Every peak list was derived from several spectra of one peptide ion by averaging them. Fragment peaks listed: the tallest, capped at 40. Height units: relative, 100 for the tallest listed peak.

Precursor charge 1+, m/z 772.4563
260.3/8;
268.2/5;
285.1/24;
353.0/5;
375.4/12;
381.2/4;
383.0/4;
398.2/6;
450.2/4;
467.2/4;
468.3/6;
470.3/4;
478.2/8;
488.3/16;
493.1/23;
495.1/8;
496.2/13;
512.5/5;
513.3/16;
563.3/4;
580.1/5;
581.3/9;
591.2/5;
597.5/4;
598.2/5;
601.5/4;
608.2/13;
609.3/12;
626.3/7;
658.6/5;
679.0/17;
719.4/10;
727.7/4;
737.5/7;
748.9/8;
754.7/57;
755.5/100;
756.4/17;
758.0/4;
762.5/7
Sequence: NGIIDLK
Reliability: 0.99
Modifications: none
Chemical formula: C34H61N9O11
Theoretical neutral mass: 771.4491 Da
Protein match: Cysteine desulfurase IscS (iscS, P0A6B7)
Protein positions: 129-135
Residues whose order the peaks leave open: N1-I3, L6-K7
Assignments:
755.5 precursor-17
754.7 precursor-18
285.1 b3
513.3 b5
488.3 y4
608.2 b6-18
375.4 y3

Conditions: Sample species: Escherichia coli. Peptides were fragmented with CID. The fragment scans are low resolution (about ±0.5 m/z).